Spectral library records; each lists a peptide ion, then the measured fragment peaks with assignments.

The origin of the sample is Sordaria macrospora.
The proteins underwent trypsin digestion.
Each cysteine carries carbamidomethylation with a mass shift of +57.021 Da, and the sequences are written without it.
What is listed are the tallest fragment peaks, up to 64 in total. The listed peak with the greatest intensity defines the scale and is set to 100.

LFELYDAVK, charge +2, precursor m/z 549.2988
(984.503 22) (y8);
(883.311 1);
(838.422 4);
(837.434 55) (y7);
(819.421 14) (y7-H2O);
(775.415 1);
(708.392 31) (y6);
(691.324 2);
(688.304 1);
(662.330 3);
(646.307 2);
(605.300 9);
(595.308 27) (y5);
(592.261 10);
(574.247 5);
(564.268 2);
(562.288 1);
(528.261 1);
(521.223 3) (int(ELYD));
(503.214 8);
(479.175 2);
(463.216 5) (int(LYDA));
(449.202 3) (int(YDAV));
(432.243 13) (y4);
(429.200 1);
(421.206 3);
(409.213 1);
(403.198 1);
(399.225 1);
(392.180 6) (int(LYD));
(390.201 11) (b3);
(388.182 1);
(350.135 12) (int(YDA));
(338.182 1);
(317.217 13) (y3);
(302.149 6);
(286.139 1) (int(DAV));
(279.096 7) (int(YD));
(277.152 1) (int(LY));
(277.118 11) (int(FE));
(261.159 29) (b2);
(259.123 2);
(249.123 7) (int(FE-CO));
(246.180 7) (y2);
(243.134 5) (int(EL));
(239.112 1);
(233.164 100) (a2);
(215.138 3) (int(EL-CO));
(203.121 2);
(197.129 2);
(187.070 2) (int(DA));
(147.113 11) (y1);
(136.075 7) (immonium Y);
(130.086 4) (y1-NH3);
(129.102 7) (y1-H2O);
(120.081 81) (immonium F);
(102.055 2) (immonium E);
(86.097 85) (immonium L/I);
(84.081 2) (immonium K-NH3);
(84.045 4) (immonium E-H2O)
Estimated confidence: very high

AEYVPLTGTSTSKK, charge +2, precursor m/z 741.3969
(1281.684 2) (y12);
(1118.631 3) (y11);
(1019.573 100) (y10);
(1001.569 5) (y10-H2O);
(922.513 4) (y9);
(891.480 3);
(873.466 5);
(809.434 10) (y8);
(727.360 2);
(708.382 4) (y7);
(639.309 2);
(510.291 7) (y10(2+));
(463.217 3) (b4);
(435.223 6) (a4);
(415.036 3);
(364.150 42) (b3);
(359.028 8);
(344.977 2);
(319.126 4);
(299.061 16);
(285.007 1);
(263.139 1) (int(YV));
(239.094 3);
(235.144 9) (int(YV-CO));
(211.144 2) (int(PL));
(201.087 18) (b2);
(183.149 3) (int(PL-CO));
(173.092 3) (a2);
(167.055 4);
(147.113 1) (y1);
(136.076 26) (immonium Y);
(129.102 2) (y1-H2O)
Estimated confidence: very high

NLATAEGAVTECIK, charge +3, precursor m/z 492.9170
(903.385 12);
(878.444 12);
(838.450 15);
(774.451 11);
(749.385 28) (y6);
(738.354 6);
(728.357 7) (b8);
(711.337 9) (b8-NH3);
(700.350 6);
(691.380 27);
(676.364 26);
(674.353 14);
(658.342 8);
(650.318 100) (y5);
(640.303 8);
(627.385 13);
(610.354 15);
(588.341 9);
(563.319 6);
(549.271 29) (y4);
(547.320 29);
(531.257 6) (y4-H2O);
(476.281 15);
(453.246 6) (b5-H2O);
(429.264 10);
(420.228 26) (y3);
(419.729 5);
(416.286 5);
(413.201 6);
(391.128 14) (int(TEC));
(389.249 6);
(382.208 7) (b4-H2O);
(317.219 6);
(300.118 7);
(299.171 8) (b3);
(295.144 6);
(290.080 5);
(276.167 6);
(267.149 35);
(260.196 11) (y2);
(258.109 6) (int(AEG));
(246.127 6);
(231.097 6);
(228.134 21) (b2);
(226.119 7);
(201.087 7);
(200.139 40) (a2);
(187.072 7);
(183.112 10);
(175.119 7);
(173.128 6);
(173.092 13);
(159.077 6);
(155.118 6);
(155.081 8);
(147.113 16) (y1);
(145.098 8);
(143.118 6);
(141.066 5);
(133.043 8) (immonium C(cam));
(130.086 8) (y1-NH3);
(129.102 12) (y1-H2O);
(120.081 86);
(102.053 12)
Estimated confidence: very high

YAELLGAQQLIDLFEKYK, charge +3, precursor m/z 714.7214
(1553.799 21);
(1296.705 22) (y10);
(1279.686 15) (y10-NH3);
(1168.642 45) (y9);
(1055.579 62) (y8);
(955.023 15);
(946.007 7) (y16-NH3(2+));
(942.479 38) (y7);
(890.499 17);
(833.961 40);
(827.456 28) (y6);
(804.425 7);
(777.426 50);
(776.913 25) (y13(2+));
(748.911 8);
(695.375 5);
(594.317 6);
(568.307 5);
(567.318 8) (y4);
(501.268 5);
(498.261 5);
(481.237 5);
(477.230 8) (b4);
(449.239 5) (a4);
(438.270 9) (y3);
(427.251 5) (int(AELL));
(370.208 17) (int(QQL));
(364.149 52) (b3);
(353.181 7);
(314.171 17) (int(AEL));
(310.174 16) (y2);
(257.124 21) (int(QQ));
(243.134 8) (int(EL));
(242.150 4) (int(QL));
(240.099 4);
(235.108 68) (b2);
(215.139 5) (int(EL-CO));
(207.625 4);
(207.112 100) (a2);
(201.087 14) (int(AE));
(200.101 4) (int(AQ));
(199.180 6);
(183.077 5) (int(AE-H2O));
(159.092 4);
(147.113 6) (y1)
Estimated confidence: very high

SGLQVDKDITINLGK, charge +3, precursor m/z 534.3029
(1215.699 10) (y11);
(1198.645 5);
(1117.626 22);
(1116.628 7) (y10);
(1002.587 5);
(956.495 7) (b9);
(874.504 27);
(873.511 22) (y8);
(843.420 67) (b8);
(826.402 7) (b8-NH3);
(825.409 5) (b8-H2O);
(758.474 18) (y7);
(757.925 4);
(729.425 4);
(716.389 4);
(682.349 9);
(675.366 4);
(672.876 7);
(664.363 16);
(663.871 18) (y12-NH3(2+));
(655.364 4);
(652.356 5);
(645.390 100) (y6);
(586.285 5);
(569.255 11);
(544.347 47) (y5);
(458.223 9) (int(VDKD));
(431.261 61) (y4);
(414.235 15) (y4-NH3);
(386.202 19) (b4);
(359.156 5) (int(DKD));
(329.180 18) (int(TIN));
(325.148 5);
(317.217 34) (y3);
(301.792 6);
(299.170 7) (int(GLQ));
(275.172 10);
(258.144 28) (b3);
(244.128 12) (int(DK));
(242.150 28) (int(LQ));
(240.134 5) (b3-H2O);
(228.134 22) (int(QV));
(226.119 14);
(217.082 8);
(215.139 10) (int(IT));
(204.134 47) (y2);
(201.123 8);
(200.139 27) (int(QV-CO));
(196.558 12);
(189.087 4);
(187.143 16) (int(IT-CO));
(186.124 10) (y2-H2O);
(183.112 11);
(182.128 4);
(159.091 16);
(147.113 19) (y1);
(145.060 17) (b2);
(143.118 15);
(136.076 5);
(131.117 8);
(130.086 10) (y1-NH3);
(129.102 58) (y1-H2O);
(120.081 10);
(117.066 14) (a2)
Estimated confidence: very high